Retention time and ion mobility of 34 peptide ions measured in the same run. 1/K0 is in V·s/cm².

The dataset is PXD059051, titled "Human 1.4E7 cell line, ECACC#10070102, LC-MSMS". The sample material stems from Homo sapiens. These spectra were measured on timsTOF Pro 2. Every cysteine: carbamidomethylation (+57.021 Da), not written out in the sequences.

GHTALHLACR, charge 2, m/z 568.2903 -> 1/K0 0.880, RT 8.0 min
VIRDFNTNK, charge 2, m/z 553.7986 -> 1/K0 0.852, RT 8.5 min
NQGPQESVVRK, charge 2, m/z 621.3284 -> 1/K0 0.904, RT 5.4 min
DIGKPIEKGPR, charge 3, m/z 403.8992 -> 1/K0 0.764, RT 7.6 min
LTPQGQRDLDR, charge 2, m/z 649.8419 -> 1/K0 0.932, RT 7.6 min
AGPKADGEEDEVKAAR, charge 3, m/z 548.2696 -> 1/K0 0.845, RT 6.6 min
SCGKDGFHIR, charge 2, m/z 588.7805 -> 1/K0 0.896, RT 8.9 min
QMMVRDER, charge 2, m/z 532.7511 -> 1/K0 0.839, RT 6.4 min
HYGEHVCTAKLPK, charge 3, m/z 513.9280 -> 1/K0 0.802, RT 8.6 min
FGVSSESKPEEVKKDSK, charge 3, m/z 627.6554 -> 1/K0 0.862, RT 7.4 min
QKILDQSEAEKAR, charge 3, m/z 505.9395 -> 1/K0 0.790, RT 8.2 min
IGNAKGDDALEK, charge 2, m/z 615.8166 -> 1/K0 0.879, RT 6.5 min
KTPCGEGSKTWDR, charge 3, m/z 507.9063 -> 1/K0 0.772, RT 5.8 min
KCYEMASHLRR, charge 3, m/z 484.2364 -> 1/K0 0.770, RT 7.6 min
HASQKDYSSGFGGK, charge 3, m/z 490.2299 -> 1/K0 0.789, RT 6.4 min
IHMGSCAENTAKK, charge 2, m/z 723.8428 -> 1/K0 0.998, RT 4.6 min
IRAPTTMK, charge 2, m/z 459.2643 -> 1/K0 0.779, RT 8.2 min
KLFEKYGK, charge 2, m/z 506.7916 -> 1/K0 0.834, RT 8.6 min
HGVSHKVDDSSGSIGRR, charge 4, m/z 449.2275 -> 1/K0 0.776, RT 3.9 min
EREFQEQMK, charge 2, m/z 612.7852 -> 1/K0 0.876, RT 8.7 min
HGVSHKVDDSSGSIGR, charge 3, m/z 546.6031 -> 1/K0 0.775, RT 4.3 min
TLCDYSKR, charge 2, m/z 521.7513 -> 1/K0 0.841, RT 6.9 min
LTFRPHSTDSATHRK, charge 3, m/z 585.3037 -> 1/K0 0.845, RT 5.6 min
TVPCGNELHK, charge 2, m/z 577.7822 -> 1/K0 0.863, RT 7.7 min
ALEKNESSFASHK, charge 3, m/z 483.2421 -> 1/K0 0.761, RT 6.4 min
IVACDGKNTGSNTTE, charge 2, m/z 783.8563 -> 1/K0 0.970, RT 5.8 min
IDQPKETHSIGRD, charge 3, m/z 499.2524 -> 1/K0 0.774, RT 7.1 min
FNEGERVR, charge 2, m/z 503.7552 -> 1/K0 0.813, RT 5.6 min
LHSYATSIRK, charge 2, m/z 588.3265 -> 1/K0 0.889, RT 7.0 min
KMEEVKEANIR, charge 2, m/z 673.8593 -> 1/K0 0.942, RT 8.0 min
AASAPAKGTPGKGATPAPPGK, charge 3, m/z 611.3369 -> 1/K0 0.887, RT 6.4 min
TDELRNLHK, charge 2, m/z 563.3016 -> 1/K0 0.855, RT 7.9 min
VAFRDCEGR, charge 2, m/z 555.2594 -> 1/K0 0.844, RT 8.0 min
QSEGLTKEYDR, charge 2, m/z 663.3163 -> 1/K0 0.945, RT 8.7 min